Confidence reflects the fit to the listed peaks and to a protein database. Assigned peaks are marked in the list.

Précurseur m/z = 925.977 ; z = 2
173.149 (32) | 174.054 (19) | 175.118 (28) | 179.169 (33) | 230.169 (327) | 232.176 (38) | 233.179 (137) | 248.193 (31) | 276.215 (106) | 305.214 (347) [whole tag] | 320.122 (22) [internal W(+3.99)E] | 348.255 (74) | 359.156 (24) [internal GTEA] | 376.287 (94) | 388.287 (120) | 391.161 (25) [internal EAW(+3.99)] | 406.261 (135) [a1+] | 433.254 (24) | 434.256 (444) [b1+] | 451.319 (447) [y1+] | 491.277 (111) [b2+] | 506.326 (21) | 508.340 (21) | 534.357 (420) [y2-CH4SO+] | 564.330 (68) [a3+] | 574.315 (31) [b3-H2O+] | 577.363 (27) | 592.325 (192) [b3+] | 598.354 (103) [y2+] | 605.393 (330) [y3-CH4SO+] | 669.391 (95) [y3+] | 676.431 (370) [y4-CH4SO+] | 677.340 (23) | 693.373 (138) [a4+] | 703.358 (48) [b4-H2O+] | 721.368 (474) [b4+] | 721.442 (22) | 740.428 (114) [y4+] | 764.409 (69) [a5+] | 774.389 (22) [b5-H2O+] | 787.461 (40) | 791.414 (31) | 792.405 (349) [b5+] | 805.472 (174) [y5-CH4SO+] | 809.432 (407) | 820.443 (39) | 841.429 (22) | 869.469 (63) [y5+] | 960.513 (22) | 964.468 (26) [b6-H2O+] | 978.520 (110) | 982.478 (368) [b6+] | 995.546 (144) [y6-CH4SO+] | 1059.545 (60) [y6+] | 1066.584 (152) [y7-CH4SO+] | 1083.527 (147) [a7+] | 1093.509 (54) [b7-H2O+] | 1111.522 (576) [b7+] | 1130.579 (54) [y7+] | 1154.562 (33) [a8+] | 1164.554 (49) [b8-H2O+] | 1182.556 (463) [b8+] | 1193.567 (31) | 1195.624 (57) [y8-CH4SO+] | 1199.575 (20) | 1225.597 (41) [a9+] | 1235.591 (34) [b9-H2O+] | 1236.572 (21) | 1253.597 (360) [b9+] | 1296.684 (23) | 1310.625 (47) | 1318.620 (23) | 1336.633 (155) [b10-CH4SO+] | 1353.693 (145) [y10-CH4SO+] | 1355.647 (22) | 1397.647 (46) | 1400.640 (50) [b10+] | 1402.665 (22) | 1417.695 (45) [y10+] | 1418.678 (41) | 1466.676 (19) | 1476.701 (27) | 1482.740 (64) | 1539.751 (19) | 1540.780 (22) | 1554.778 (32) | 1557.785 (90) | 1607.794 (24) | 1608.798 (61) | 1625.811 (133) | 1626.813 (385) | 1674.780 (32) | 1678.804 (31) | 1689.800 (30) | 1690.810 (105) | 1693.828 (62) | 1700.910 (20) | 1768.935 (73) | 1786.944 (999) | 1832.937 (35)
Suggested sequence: (+304.21)-EGTEAW(+3.99)EAAM(+15.99)K(+304.21) (confidence 90%)
Share of listed intensity explained: 63%
Bonds covered: 10 of 10
Source protein: Cytoplasmic dynein 1 heavy chain 1 (Dync1h1, Q9JHU4)
Residues whose order the peaks leave open: none

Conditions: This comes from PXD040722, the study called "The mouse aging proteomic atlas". Sampled organism(s): Mus musculus. Recorded for this sample: strain: C57BL/6J; genotype: wild type; mixed in run: ages 6, 15, 24 and 30 months. Digestion: trypsin. Instrument for these spectra: Orbitrap Fusion Lumos.